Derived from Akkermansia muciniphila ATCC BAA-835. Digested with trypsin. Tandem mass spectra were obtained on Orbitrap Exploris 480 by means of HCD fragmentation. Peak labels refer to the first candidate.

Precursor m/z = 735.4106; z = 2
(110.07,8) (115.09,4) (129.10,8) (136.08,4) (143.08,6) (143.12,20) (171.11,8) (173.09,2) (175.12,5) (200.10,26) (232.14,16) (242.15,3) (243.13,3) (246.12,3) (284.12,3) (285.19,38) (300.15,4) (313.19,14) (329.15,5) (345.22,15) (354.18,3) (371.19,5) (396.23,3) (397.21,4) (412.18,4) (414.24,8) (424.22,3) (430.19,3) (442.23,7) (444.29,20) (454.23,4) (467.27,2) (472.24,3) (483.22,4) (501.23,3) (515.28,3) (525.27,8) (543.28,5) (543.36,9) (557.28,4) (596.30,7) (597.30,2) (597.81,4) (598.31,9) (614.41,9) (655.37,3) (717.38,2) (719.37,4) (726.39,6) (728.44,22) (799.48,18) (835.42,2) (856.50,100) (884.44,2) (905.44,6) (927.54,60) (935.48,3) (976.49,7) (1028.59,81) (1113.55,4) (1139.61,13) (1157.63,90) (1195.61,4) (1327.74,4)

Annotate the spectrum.
175.12 -> y1 +R, 232.14 -> y2 +G, 345.22 -> y3 +I, 444.29 -> y4 +V, 543.36 -> y5 +V, 728.44 -> y7 +NA, 799.48 -> y8 +A, 856.50 -> y9 +G, 927.54 -> y10 +A, 1028.59 -> y11 +T, 1157.63 -> y12 +E, 1327.74 -> y14 +GI, 143.08 -> b2 +AA, 200.10 -> b3 +G, 313.19 -> b4 +I, 442.23 -> b5 +E, 543.28 -> b6 +T, 1139.61 -> y12-H2O, 655.37 -> y14-H2O++, 424.22 -> b5-H2O, 525.27 -> b6-H2O, 596.30 -> b7-H2O, 115.09 -> a2, 285.19 -> a4, 414.24 -> a5, 515.28 -> a6, 143.12 -> internal-GI-CO, 171.11 -> internal-GI, 242.15 -> internal-AGI, 243.13 -> internal-IE, 300.15 -> internal-GIE, 371.19 -> internal-AGIE

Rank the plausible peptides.
  AAGIETAGANAVVIGR [confident]
Apparently also in the isolation window: TAIAHAWLTEGSGR/2 at m/z 735.38, with 173.09 -> b2, 719.37 -> y7, 905.44 -> y8, 976.49 -> y9, 1113.55 -> y10